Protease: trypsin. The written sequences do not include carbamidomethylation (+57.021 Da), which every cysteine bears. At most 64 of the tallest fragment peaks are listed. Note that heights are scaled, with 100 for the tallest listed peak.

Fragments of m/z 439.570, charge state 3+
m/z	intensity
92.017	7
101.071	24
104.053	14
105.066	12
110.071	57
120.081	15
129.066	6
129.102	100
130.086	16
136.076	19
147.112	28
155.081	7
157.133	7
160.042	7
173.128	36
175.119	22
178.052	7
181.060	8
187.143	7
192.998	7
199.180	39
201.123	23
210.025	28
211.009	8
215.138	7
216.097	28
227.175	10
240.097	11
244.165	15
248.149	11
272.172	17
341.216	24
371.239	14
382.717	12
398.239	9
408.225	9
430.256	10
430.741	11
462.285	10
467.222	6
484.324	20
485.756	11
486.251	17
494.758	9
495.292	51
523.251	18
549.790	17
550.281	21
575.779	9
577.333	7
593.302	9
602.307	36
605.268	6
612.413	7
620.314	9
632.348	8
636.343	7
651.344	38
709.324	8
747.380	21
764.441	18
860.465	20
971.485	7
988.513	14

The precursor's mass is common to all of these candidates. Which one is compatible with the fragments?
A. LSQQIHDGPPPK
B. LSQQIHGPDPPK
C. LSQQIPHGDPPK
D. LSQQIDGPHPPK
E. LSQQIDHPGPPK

The peptide is LSQQIDHPGPPK (E). Matched b and y ions per candidate: 12 for A, 10 for B, 10 for C, 11 for D and 14 for E.

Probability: 0.99
Fragment assignments: 147.112 = y1, 244.165 = y2, 341.216 = y3, 398.239 = y4, 495.292 = y5, 248.149 = y5^2, 632.348 = y6, 747.380 = y7, 860.465 = y8, 430.741 = y8^2, 988.513 = y9, 494.758 = y9^2, 602.307 = y11^2, 201.123 = b2, 129.102 = y1-H2O, 130.086 = y1-NH3, 971.485 = y9-NH3, 485.756 = y9-H2O^2, 486.251 = y9-NH3^2, 549.790 = y10-H2O^2, 550.281 = y10-NH3^2, 593.302 = y11-H2O^2, 173.128 = a2, 155.081 = internal PG, 216.097 = internal SQ, 101.071 = imm(Q), 110.071 = imm(H)